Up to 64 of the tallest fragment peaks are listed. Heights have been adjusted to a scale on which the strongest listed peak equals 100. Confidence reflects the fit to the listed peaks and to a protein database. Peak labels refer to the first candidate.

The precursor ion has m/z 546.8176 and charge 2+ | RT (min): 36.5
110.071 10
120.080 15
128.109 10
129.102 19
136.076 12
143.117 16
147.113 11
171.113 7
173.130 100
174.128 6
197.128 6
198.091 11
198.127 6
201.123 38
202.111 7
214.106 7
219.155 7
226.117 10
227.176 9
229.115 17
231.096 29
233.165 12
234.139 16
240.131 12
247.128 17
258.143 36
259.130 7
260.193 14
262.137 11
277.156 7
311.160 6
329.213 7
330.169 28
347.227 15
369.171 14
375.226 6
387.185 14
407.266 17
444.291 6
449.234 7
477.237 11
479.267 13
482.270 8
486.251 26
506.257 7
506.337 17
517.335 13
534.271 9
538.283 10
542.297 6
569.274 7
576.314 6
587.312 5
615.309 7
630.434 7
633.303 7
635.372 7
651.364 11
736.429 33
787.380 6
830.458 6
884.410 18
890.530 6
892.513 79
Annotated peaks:
ion	m/z
y1 +K	147.113
y2 +I	260.193
y3 +F	407.266
y4 +V	506.337
y5 +E	635.372
y6 +T	736.429
y8 +GV	892.513
b2 +SL	201.123
b3 +G	258.143
b6 +VTE	587.312
y1-H2O	129.102
b3-H2O	240.131
a2	173.130
int(LG-CO)	143.117
int(LG)	171.113
int(TE)	231.096
int(GVTE)	387.185
int(TEVF)	477.237
imm(F)	120.080
Call: SLGVTEVFIK [almost certain]
Mods: none | Formula: C51H85N11O15 | Theoretical neutral mass: 1091.6227 Da | Precursor mass error: -1.8 ppm | Cleavages seen: 8 of 9 | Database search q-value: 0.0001 | Protein: Serpin family I member 1 (SERPINI1, G1TDU9) | Precursor neutral mass: 1091.621 Da

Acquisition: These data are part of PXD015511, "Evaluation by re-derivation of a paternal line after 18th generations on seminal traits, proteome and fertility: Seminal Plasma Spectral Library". Sample species: Oryctolagus cuniculus. Sample details: strain: paternal line R; material: seminal plasma; extract: 1D SDS-PAGE gel slices, in-gel trypsin digest. Enzyme used for proteolysis: trypsin. The instrument was TripleTOF 5600.